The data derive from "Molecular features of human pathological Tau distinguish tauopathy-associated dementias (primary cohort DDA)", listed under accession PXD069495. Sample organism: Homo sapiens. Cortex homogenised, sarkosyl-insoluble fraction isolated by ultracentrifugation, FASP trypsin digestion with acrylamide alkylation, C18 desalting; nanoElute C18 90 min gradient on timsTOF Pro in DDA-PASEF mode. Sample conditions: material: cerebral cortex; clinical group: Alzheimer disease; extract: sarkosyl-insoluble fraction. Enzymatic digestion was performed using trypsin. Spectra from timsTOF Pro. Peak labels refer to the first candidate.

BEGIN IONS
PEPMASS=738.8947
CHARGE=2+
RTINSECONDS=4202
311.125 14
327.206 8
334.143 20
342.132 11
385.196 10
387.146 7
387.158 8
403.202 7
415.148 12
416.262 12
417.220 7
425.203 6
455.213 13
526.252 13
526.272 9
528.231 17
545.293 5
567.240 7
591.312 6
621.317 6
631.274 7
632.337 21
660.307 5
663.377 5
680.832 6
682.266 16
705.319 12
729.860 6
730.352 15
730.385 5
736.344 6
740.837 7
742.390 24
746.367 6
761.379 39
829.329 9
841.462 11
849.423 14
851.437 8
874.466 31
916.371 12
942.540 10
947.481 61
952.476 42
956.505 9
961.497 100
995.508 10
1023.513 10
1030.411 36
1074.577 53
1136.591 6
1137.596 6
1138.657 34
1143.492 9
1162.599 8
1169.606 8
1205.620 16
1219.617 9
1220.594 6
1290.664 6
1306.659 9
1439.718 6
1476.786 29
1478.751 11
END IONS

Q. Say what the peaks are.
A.
961.497	y8
1074.577	y9
761.379	y6
874.466	y7
632.337	y5
1205.620	y10
416.262	y3
1306.659	y11
403.202	b4
417.220	int. ATML
730.385	parent-NH3++

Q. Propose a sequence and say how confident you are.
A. VATMLSLESELQR (confidence 99%)